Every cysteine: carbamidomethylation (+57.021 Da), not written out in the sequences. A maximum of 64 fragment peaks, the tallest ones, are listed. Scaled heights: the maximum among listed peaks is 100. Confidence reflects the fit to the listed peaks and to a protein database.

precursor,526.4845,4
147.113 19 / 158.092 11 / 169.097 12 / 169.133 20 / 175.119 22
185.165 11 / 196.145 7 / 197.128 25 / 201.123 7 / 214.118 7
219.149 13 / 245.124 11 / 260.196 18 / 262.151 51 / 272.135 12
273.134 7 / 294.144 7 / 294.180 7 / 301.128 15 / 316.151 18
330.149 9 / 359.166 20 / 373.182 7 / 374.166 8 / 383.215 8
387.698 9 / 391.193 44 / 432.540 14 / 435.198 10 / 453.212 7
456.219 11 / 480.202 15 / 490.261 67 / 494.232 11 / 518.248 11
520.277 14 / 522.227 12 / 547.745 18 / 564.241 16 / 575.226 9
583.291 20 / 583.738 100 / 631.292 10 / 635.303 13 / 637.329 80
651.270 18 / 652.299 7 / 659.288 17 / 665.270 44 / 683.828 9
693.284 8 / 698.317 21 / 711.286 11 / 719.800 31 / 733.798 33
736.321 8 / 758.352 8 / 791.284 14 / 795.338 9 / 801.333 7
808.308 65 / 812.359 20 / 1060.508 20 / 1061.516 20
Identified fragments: 175.119 [y(1) +R], 262.151 [y(2) +S], 391.193 [y(3) +E], 490.261 [y(4) +V], 637.329 [y(5) +F], 387.698 [y(6)^2 +H], 432.540 [y(10)^3], 272.135 [b(2) +RD], 435.198 [b(3) +Y], 564.241 [b(4) +E], 693.284 [b(5) +E], 808.308 [b(6) +D], 583.738 [b(9)^2 +SRD], 665.270 [b(10)^2 +Y], 733.798 [b(11)^2 +H], 158.092 [y(1)-NH3], 245.124 [y(2)-NH3], 373.182 [y(3)-H2O], 374.166 [y(3)-NH3], 791.284 [b(6)-NH3], 575.226 [b(9)-NH3^2], 522.227 [p-NH3^4], 273.134 [YH-CO internal], 301.128 [YH internal], 316.151 [VES internal], 359.166 [DSR internal]
Sequence: RDYEEDSRDYHFVESR
ID confidence: 99%
PTMs: none
Calculated monoisotopic mass: 2101.9090 Da
Error: -0.0 ppm
Backbone bonds with an ion: 12 of 15
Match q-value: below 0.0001
Source protein: DLG1 (MEDL_20733, A0A8S3RHZ5)
Location: 733-748
Protein's organism: Mytilus edulis
Neutral mass: 2101.909 Da
Order taken from the database: R1-D2, S7-D9

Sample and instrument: Organism: Mytilus edulis. Recorded for this sample: material: digestive gland mitochondria; extract: phosphoprotein enrichment; treatment: hypoxia-reoxygenation (10 min anoxia, 15 min reoxygenation). The enzyme used for digestion was trypsin. The instrument in this experiment was Q Exactive.